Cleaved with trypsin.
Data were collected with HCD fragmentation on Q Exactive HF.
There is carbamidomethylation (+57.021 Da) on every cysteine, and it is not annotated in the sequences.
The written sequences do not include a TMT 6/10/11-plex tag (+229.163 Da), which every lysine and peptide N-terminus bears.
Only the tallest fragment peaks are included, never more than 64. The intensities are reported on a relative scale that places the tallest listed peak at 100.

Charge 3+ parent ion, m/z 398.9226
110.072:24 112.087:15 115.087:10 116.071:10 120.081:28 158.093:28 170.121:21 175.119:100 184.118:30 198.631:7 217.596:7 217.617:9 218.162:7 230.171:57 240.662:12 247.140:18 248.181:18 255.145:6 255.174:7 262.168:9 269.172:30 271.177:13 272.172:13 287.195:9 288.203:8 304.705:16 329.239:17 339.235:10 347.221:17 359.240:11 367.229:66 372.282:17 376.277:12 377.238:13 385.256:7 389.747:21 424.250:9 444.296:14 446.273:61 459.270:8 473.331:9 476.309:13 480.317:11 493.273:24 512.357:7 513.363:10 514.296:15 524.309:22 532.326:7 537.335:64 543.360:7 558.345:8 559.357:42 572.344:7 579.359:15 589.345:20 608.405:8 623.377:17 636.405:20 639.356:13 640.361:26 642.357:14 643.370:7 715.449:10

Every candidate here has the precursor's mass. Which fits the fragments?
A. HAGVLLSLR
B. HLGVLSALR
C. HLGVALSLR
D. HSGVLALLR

Result: B, HLGVLSALR. In terms of matched b and y ions, the counts are 4 for A, 13 for B, 11 for C and 4 for D.

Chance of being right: 99%
Annotation:
y1 175.12
y2 288.20
y3 359.24
y4 446.27
y5 559.36
y7 715.45
b1 367.23
b1^2 184.12
b2 480.32
b2^2 240.66
b3 537.34
b3^2 269.17
b4 636.41
y1-NH3 158.09
y2-NH3 271.18
a1 339.24
a4 608.41
Imm-H 110.07
Imm-R-NH3 112.09
tag ion 230.17